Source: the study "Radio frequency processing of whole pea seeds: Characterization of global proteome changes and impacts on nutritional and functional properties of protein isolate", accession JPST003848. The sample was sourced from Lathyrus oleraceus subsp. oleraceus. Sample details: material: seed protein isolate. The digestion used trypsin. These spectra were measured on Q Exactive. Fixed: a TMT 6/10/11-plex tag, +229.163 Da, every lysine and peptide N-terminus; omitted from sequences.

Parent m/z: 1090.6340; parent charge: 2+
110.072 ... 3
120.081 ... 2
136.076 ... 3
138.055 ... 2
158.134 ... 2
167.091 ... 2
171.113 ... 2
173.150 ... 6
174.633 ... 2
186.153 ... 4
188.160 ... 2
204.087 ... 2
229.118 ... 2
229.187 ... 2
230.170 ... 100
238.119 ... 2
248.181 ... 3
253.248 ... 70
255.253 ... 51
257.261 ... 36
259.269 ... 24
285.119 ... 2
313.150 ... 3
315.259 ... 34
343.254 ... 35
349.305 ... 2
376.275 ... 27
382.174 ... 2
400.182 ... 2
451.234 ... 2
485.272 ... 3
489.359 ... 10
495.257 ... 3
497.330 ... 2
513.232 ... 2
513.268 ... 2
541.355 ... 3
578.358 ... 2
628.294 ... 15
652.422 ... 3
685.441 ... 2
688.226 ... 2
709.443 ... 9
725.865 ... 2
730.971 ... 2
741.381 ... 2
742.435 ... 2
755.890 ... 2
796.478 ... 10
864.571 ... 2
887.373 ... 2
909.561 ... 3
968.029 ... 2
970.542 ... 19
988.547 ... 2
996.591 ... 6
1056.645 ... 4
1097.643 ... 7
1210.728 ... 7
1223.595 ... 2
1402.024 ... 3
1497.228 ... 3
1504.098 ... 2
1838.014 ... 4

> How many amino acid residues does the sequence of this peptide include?
Number of residues: 17.

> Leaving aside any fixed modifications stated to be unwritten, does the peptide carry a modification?
No, nothing to report.

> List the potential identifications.
LPTGGSLDITSISGYLK (99%)

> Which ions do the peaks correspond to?
y1	376.275
y2	489.359
y3	652.422
y4	709.443
y5	796.478
y6	909.561
y7	996.591
y8	1097.643
y9	1210.728
y16	1838.014
b1	343.254
b3	541.355
b6	742.435
b8	970.542
a1	315.259
int(PTGG)	313.150
int(PTGGS)	400.182
int(PTGGSL)	513.268
imm. Y	136.076
tag ion	230.170